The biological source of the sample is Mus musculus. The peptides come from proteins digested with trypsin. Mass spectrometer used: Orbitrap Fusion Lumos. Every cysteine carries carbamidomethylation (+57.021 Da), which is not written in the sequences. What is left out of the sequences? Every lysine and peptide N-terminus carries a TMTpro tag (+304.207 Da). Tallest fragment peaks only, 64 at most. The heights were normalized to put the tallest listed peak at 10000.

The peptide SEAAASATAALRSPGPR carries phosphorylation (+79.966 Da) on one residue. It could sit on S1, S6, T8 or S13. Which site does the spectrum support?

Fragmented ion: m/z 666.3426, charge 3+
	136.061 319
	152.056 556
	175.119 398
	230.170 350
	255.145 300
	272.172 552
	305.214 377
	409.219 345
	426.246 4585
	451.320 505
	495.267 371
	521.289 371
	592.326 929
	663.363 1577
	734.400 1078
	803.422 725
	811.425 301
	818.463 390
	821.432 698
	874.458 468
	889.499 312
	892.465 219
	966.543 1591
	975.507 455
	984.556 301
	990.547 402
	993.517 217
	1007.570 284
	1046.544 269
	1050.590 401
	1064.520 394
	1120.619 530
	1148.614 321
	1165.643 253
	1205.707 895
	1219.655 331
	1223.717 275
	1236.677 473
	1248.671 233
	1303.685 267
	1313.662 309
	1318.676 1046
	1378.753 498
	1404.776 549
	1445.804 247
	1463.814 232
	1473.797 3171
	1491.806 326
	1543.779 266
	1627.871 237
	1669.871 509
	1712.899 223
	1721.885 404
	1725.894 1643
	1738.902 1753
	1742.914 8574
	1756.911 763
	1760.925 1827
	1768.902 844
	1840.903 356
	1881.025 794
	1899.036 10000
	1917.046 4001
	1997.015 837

The modification is assigned to S13: SEAAASATAALRS(ph)PGPR. ion(s): b8 at 993.517, b11 at 1248.671 and b12 at 1404.776 | fits: S13 | does not fit: T8. S13 accounts for b6 at 821.432, b11 at 1248.671 and b12 at 1404.776, which S6 cannot do. A fit to b5 at 734.400, b6 at 821.432 and b12 at 1404.776 is obtained with S13 and not with S1.

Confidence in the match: 99%
Fragment matches:
175.119,y1
255.145,y2-NH3
272.172,y2
305.214,tag ion
409.219,y4-NH3
426.246,y4
495.267,y5-H3PO4
521.289,b2
592.326,b3
663.363,b4
734.400,b5
803.422,b6-H2O
821.432,b6
874.458,b7-H2O
892.465,b7
975.507,b8-H2O
993.517,b8
1007.570,y10-H3PO4
1046.544,b9-H2O
1165.643,y12-H3PO4
1236.677,y13-H3PO4
1248.671,b11
1378.753,y15-H3PO4
1404.776,b12
1473.797,b13-H3PO4
1627.871,b15-H3PO4
1997.015,parent